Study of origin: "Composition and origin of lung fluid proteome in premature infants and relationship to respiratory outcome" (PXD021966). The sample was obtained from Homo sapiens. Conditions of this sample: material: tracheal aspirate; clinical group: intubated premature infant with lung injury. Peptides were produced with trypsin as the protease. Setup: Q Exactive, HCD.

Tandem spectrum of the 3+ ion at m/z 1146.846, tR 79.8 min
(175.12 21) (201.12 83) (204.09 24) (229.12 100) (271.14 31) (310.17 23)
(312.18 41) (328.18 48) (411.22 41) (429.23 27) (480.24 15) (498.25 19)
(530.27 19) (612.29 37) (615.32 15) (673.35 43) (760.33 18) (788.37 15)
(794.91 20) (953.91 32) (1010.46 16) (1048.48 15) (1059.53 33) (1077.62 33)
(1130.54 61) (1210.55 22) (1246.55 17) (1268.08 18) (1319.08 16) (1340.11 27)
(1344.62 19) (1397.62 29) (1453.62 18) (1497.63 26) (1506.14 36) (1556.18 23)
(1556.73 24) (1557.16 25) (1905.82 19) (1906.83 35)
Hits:
1. EVVTSEDGSDC[Carbamidomethyl]PEAM[Oxidation]DLGTLSGIGTLDGFR[Deamidated]HR, 35%
Fragment assignments:
(175.12 21) [y1] (201.12 83) [a2] (204.09 24) [none] (229.12 100) [b2] (271.14 31) [none] (310.17 23) [b3-H2O]
(312.18 41) [y2] (328.18 48) [b3] (411.22 41) [b4-H2O] (429.23 27) [b4] (480.24 15) [none] (498.25 19) [b5-H2O]
(530.27 19) [y9^2] (612.29 37) [none] (615.32 15) [y11^2] (673.35 43) [y5] (760.33 18) [b7] (788.37 15) [y6]
(794.91 20) [none] (953.91 32) [none] (1010.46 16) [none] (1048.48 15) [none] (1059.53 33) [y9] (1077.62 33) [none]
(1130.54 61) [y21^2] (1210.55 22) [y22^2] (1246.55 17) [none] (1268.08 18) [y23^2] (1319.08 16) [none] (1340.11 27) [y25^2]
(1344.62 19) [none] (1397.62 29) [y26^2] (1453.62 18) [y27-NH3^2] (1497.63 26) [none] (1506.14 36) [none] (1556.18 23) [y29^2]
(1556.73 24) [none] (1557.16 25) [none] (1905.82 19) [none] (1906.83 35) [none]